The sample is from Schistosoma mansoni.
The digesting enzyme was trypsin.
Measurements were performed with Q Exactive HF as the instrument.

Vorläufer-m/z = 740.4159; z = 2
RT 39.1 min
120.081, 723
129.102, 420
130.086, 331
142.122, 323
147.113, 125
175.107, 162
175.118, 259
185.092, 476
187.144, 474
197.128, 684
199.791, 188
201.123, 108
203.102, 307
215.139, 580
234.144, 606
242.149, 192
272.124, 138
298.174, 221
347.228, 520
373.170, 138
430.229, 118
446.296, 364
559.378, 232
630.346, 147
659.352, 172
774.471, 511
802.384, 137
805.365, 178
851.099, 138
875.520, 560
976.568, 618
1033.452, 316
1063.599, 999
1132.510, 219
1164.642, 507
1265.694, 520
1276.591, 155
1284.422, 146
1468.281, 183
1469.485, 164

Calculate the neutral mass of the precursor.
1478.817 Da = 2 × (m/z − 1.00728).

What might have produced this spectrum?
ITTTSTTSQLVISK
Confidence: very strong, 99%
Lower-ranked matches: none found

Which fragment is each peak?
129.102 [y1-H2O]; 130.086 [y1-NH3]; 147.113 [y1]; 175.107 [int(TT-CO)]; 185.092 [int(TT-H2O)]; 187.144 [a2]; 197.128 [b2-H2O]; 201.123 [int(IS)]; 203.102 [int(TT)]; 215.139 [b2]; 234.144 [y2]; 242.149 [int(QL)]; 298.174 [b3-H2O]; 347.228 [y3]; 430.229 [int(TSQL)]; 446.296 [y4]; 559.378 [y5]; 774.471 [y7]; 875.520 [y8]; 976.568 [y9]; 1063.599 [y10]; 1164.642 [y11]; 1265.694 [y12]